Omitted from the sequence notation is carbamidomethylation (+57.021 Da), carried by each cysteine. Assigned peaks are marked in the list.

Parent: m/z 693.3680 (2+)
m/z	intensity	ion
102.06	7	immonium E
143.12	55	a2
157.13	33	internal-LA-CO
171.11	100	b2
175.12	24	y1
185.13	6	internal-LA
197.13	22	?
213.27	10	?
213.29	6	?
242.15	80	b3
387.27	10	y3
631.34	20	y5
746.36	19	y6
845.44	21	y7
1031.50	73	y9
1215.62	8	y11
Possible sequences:
  GLAIGEVDEDIVR | very strong, 99%
Mods: none
Precursor mass error: +1.2 ppm
Intensity explained: 92%
Bond coverage: 8 of 12
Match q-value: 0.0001
Neutral mass: 1384.721 Da

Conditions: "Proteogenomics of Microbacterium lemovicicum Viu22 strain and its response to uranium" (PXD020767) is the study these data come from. Sample origin: Microbacterium sp. LEw-1055. Recorded for this sample: strain: Viu22. Protease used: trypsin. The measurements were made on Q Exactive HF.